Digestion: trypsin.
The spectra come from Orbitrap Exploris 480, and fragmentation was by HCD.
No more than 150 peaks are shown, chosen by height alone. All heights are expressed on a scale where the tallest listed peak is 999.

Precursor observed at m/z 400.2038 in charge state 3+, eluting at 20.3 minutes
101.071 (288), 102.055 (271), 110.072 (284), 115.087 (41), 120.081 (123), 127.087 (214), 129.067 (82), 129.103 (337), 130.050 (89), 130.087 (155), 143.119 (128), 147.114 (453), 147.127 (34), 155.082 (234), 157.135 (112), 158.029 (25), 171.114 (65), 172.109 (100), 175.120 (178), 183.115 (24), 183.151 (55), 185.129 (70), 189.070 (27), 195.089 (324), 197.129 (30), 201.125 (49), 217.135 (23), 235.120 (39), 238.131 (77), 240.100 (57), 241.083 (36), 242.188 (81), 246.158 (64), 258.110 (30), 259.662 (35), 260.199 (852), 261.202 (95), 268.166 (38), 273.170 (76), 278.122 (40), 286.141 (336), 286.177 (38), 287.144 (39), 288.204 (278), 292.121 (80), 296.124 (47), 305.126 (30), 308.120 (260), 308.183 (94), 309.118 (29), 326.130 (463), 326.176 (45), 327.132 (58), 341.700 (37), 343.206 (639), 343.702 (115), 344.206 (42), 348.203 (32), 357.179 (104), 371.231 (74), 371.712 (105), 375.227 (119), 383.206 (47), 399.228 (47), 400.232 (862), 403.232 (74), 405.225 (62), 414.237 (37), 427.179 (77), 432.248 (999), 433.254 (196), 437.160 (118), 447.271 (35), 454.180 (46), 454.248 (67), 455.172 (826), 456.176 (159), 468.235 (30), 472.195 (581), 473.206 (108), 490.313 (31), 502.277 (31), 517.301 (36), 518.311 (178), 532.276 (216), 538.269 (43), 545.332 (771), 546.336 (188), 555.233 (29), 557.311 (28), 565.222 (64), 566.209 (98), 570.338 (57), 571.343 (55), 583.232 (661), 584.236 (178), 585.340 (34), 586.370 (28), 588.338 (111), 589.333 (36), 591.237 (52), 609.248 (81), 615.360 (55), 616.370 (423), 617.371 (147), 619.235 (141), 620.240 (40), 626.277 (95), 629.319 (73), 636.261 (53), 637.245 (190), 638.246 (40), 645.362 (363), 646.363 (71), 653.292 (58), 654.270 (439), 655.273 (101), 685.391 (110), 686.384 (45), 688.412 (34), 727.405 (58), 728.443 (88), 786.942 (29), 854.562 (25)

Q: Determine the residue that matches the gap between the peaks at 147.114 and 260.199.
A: Here the gap is 113.085, a match for leucine or isoleucine (L/I) with its residue mass of 113.084.

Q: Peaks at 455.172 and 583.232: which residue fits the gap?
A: Taking the difference yields 128.060, in agreement with glutamine (Q), residue mass 128.059.

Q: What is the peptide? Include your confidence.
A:
1. HGMEQALGDLK - 0.99

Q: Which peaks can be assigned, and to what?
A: immonium Q 101.07, immonium E 102.06, immonium H 110.07, y1-18 129.10, y1-17 130.09, int LG-28 143.12, y1 147.11, int AL-28 157.14, int LG 171.11, int AL 185.13, int GM 189.07, b2 195.09, int EQ-18 240.10, y2-18 242.19, int EQ 258.11, y2 260.20, y2 iso1 261.20, y5^2+ 273.17, int LGD 286.14, int LGD iso1 287.14, b5^2+ 292.12, b3-18 308.12, b3 326.13, b3 iso1 327.13, int ALGD 357.18, y3 375.23, int LGDL 399.23, y4-18 414.24, a4 427.18, y4 432.25, y4 iso1 433.25, b4-18 437.16, b4 455.17, b4 iso1 456.18, y5 545.33, y5 iso1 546.34, b5-18 565.22, b5-17 566.21, b5 583.23, b5 iso1 584.24, y6 616.37, y6 iso1 617.37, a6 626.28, b6-18 636.26, b6-17 637.25, b6-17 iso1 638.25, b6 654.27, b6 iso1 655.27, y7-17 727.41
Another precursor seems to contribute: LPHVAPLEPAR, charge 3, m/z 400.57; its peaks: y1 175.12, y2 246.16, b3 348.20, b4 447.27, b5 518.31, y5 585.34, b6 615.36